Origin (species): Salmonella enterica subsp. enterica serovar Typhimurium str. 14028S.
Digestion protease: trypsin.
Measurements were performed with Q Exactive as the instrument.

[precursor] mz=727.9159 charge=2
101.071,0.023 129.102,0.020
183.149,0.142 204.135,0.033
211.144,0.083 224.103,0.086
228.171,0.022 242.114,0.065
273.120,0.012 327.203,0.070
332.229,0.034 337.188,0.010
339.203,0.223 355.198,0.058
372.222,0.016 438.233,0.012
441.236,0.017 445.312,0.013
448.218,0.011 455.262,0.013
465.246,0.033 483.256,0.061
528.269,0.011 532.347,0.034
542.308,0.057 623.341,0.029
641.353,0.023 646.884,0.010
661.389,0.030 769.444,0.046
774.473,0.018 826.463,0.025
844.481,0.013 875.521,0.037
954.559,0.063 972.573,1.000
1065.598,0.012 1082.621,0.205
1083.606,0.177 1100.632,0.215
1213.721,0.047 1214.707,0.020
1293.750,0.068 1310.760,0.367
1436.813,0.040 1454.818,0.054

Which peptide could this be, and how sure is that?
GSPIQPTLESLKGK [high]

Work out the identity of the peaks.
imm(Q) at 101.071 | y1-H2O at 129.102 | internal PI-CO at 183.149 | y2 at 204.135 | internal PI at 211.144 | b3-H2O at 224.103 | b3 at 242.114 | a4 at 327.203 | y3 at 332.229 | b4-H2O at 337.188 | internal PIQ at 339.203 | b4 at 355.198 | internal PTLE at 441.236 | y4 at 445.312 | a5 at 455.262 | b5-H2O at 465.246 | b5 at 483.256 | internal PTLES at 528.269 | y5 at 532.347 | y10-NH3²⁺ at 542.308 | internal PTLESL at 641.353 | y12-H2O²⁺ at 646.884 | y6 at 661.389 | y7 at 774.473 | y8 at 875.521 | y9-H2O at 954.559 | y9 at 972.573 | y10-H2O at 1082.621 | y10-NH3 at 1083.606 | y10 at 1100.632 | y11 at 1213.721 | y12-NH3 at 1293.750 | y12 at 1310.760 | precursor at 1454.818

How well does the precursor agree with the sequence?
Calculated m/z 727.9143 implies an error of +2.2 ppm.